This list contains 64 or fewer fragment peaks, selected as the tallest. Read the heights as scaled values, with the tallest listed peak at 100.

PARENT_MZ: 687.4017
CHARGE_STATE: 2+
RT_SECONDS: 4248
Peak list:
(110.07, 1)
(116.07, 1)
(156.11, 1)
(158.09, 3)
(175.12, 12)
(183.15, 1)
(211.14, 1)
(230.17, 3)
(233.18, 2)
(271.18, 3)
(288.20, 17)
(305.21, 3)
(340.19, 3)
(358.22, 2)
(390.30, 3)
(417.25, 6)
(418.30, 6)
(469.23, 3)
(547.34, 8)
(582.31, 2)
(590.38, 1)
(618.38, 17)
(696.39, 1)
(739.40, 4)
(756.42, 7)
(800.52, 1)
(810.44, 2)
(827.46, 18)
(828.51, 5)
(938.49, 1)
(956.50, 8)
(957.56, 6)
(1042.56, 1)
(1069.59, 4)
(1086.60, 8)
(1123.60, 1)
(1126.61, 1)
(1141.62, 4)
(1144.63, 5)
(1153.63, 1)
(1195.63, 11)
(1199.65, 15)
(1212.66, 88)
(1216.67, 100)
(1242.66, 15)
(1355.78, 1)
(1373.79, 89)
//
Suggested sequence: [+304.2071]-LEAPLEELR
ID confidence: confident, 99%
Mass error: +0.1 ppm; Explained intensity: 48%; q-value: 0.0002; Neutral mass: 1372.789 Da
Fragment ions:
175.12	y1
288.20	y2
417.25	y3
756.42	y6
827.46	y7
956.50	y8
418.30	b1
547.34	b2
618.38	b3
828.51	b5
957.56	b6
1086.60	b7
158.09	y1-NH3
271.18	y2-NH3
739.40	y6-NH3
810.44	y7-NH3
938.49	y8-H2O
390.30	a1
590.38	a3
800.52	a5
1373.79	p
340.19	int(PLE)
469.23	int(PLEE)
582.31	int(PLEEL)
305.21	tag ion

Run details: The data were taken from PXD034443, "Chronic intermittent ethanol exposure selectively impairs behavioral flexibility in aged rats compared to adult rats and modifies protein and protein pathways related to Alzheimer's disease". Sample source (organism): Rattus norvegicus. Sample conditions: material: hippocampus; time: aged (70 weeks old at start); tmt mix: ethanol gavage and water gavage rats; fraction: 17. Proteolysis: trypsin. The measurements were made on Q Exactive HF.